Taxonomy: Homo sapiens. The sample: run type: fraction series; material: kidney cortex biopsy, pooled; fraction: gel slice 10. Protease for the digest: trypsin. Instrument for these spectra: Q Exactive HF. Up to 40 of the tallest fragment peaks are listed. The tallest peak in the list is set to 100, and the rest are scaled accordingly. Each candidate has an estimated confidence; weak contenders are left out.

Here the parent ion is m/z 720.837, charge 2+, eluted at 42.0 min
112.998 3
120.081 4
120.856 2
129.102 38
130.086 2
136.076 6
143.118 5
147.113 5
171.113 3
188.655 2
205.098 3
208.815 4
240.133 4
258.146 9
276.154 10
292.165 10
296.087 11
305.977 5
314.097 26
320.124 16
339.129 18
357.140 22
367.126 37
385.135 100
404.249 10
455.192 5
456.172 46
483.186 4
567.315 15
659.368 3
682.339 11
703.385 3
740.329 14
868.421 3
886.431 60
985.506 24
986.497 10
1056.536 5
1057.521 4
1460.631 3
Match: [-17.0265]-QDSAAVGFDYKEK
Conf.: 99%
Modifications: cyclisation to pyroglutamate on the N-terminus; Molecular formula: C64H93N15O23; Bonds covered: 9 of 12; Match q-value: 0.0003; Protein: Src substrate cortactin (CTTN, Q14247); Protein's organism: Homo sapiens; Neutral mass: 1439.659 Da; Residues whose order the peaks leave open: Q1-S3, G7-F8
Peak annotations:
120.081	imm(F)
129.102	y1-H2O
130.086	y1-NH3
136.076	imm(Y)
143.118	internal AV-CO
147.113	y1
171.113	internal AV
205.098	internal GF
258.146	y2-H2O
276.154	y2
292.165	internal YK
296.087	b3-H2O
314.097	b3
320.124	internal GFD
357.140	a4
367.126	b4-H2O
385.135	b4
404.249	y3
456.172	b5
483.186	internal GFDY
567.315	y4
682.339	y5
868.421	y7-H2O
886.431	y7
985.506	y8
1056.536	y9